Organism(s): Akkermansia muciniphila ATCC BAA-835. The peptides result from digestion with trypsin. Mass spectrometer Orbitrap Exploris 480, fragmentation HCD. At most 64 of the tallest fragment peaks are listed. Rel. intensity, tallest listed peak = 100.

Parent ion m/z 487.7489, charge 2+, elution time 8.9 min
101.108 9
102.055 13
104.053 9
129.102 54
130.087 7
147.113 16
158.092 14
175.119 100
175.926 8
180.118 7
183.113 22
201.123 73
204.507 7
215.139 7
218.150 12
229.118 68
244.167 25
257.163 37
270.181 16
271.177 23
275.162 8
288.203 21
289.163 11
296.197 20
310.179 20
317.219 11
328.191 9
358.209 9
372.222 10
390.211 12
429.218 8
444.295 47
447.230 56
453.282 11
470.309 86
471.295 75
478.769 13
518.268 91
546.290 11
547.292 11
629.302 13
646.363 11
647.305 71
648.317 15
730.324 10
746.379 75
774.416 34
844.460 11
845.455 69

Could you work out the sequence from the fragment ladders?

Precursor record: m/z 487.7489 | charge 2+ | neutral mass 973.483 Da.

y fragments, read from the C-terminus, starting with one water and one proton (19.018):
y1 175.119: +156.101 = R
y 289.163: +114.044 = perhaps N, or G + G
y 390.211: +101.048 = T
y 447.230: +57.019 = G
y 518.268: +71.038 = A
y 647.305: +129.037 = E
y 746.379: +99.074 = V
y 845.455: +99.076 = V
Remainder from the last y ion to MH+: 129.04 = E

Series: b; read from: N-terminus; start: a proton (1.007):
b2 229.118: +228.111 = possibly D + L/I, or E + V, or M + P (order not shown)
b3 328.191: +99.073 = V

Together the steps give EVVEAGT(114.044 Da)R, with each open stretch written as its mass.

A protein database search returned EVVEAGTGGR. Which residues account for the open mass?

The gap of 114.044 is GG, calculated 114.043.
Its calculated mass is 973.483 Da, and the precursor gives 973.483.

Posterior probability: 99%
What each peak is:
- 175.119: y1
- 518.268: y6
- 746.379: y8
- 201.123: a2
- 647.305: y7
- 845.455: y9
- 229.118: b2
- 447.230: y5
- 310.179: b3-H2O
- 158.092: y1-NH3
- 629.302: y7-H2O
- 102.055: a1
- 390.211: y4
- 289.163: y3
- 328.191: b3
- 429.218: y5-H2O